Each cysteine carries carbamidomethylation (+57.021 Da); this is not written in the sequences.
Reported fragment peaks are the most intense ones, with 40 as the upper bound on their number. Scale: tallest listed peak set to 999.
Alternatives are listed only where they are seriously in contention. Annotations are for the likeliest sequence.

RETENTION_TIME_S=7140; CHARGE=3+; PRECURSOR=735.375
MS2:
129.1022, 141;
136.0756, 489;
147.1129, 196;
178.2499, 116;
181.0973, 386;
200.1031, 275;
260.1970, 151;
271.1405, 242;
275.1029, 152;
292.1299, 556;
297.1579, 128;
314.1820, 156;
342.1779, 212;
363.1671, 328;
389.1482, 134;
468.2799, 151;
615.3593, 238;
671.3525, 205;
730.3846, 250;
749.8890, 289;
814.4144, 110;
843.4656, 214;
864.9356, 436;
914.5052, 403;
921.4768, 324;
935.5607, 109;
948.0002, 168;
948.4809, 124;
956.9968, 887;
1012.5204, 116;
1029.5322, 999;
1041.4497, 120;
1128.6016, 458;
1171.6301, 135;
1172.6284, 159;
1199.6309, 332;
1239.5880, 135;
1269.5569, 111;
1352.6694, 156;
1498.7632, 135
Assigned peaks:
| m/z | ion |
|---|---|
| 147.1129 | y1 |
| 260.1970 | y2 |
| 935.5607 | y8 |
| 468.2799 | y8++ |
| 1498.7632 | y13 |
| 749.8890 | y13++ |
| 814.4144 | y14++ |
| 864.9356 | y15++ |
| 921.4768 | y16++ |
| 956.9968 | y17++ |
| 292.1299 | b2 |
| 363.1671 | b3 |
| 1041.4497 | b9 |
| 1269.5569 | b11 |
| 129.1022 | y1-H2O |
| 948.0002 | y17-H2O++ |
| 948.4809 | y17-NH3++ |
| 1012.5204 | y18-NH3++ |
| 275.1029 | b2-NH3 |
| 200.1031 | QA internal |
| 136.0756 | imm Y |
Best hit: YQALTEPSELDTGKELFIK, carrying a sodium ion in place of a proton (+21.982 Da) at an undetermined site [0.90]
Protein: Heat shock protein 90 (hsp-90, Q18688) | Location: 49-67 | Protein's organism: Caenorhabditis elegans | Precursor neutral mass: 2203.103 Da

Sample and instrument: Species of origin: Caenorhabditis elegans. Sample details: material: whole body; genotype: wild type; treatment: Pseudomonas lurida MYb11; time: 12 h post L4 (young adult); medium: peptone-free medium plates. Cleavage enzyme: trypsin. Data were collected with HCD fragmentation on Orbitrap Fusion Lumos.